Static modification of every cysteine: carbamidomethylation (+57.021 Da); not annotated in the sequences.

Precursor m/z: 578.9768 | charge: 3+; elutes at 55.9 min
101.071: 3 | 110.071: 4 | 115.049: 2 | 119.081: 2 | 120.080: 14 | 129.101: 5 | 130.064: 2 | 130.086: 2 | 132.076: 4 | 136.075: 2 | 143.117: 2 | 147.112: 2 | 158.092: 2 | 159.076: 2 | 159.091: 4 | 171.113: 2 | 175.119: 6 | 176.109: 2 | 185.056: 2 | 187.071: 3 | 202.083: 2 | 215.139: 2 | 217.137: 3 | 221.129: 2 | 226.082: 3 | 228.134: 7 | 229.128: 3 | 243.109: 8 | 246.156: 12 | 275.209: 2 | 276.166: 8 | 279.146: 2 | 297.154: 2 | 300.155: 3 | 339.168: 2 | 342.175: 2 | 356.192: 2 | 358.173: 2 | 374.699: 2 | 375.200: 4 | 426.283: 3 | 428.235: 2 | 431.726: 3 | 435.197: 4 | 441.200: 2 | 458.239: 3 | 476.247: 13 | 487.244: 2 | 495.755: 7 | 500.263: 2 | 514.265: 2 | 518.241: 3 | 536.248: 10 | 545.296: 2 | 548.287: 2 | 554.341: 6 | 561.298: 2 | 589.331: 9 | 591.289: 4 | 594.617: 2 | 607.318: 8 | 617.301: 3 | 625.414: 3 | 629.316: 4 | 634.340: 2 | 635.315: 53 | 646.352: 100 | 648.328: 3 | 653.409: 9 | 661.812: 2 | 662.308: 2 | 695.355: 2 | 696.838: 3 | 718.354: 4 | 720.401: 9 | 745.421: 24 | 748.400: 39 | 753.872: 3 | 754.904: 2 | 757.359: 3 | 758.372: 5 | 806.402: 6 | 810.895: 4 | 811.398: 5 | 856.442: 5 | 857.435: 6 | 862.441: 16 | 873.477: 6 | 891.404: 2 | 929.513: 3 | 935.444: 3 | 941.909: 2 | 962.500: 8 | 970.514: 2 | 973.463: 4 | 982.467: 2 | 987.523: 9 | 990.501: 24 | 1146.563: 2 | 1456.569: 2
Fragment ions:
  175.119 y1
  276.166 y2
  561.298 y5
  648.328 y6
  806.402 y8
  935.444 y9
  591.289 y11++
  426.283 b4
  554.341 b5
  653.409 b6
  929.513 b8
  158.092 y1-NH3
  487.244 y4-NH3
  607.318 b12-H2O++
  625.414 a6
  101.071 Imm-Q
  120.080 Imm-F
Possible peptides: {"RAVVQVFEGTSGIDTR": "90%"}
Explained intensity: 14%; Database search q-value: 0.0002; Taxon: Toxoplasma gondii; Measured neutral mass: 1733.909 Da

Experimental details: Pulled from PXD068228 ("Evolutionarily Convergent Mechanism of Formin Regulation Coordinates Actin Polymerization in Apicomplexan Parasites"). Taxonomy: Toxoplasma gondii ME49. Sample conditions: strain: ME49; extract: in-gel tryptic digest. Proteolytic enzyme: trypsin. Instrument for these spectra: Orbitrap Eclipse.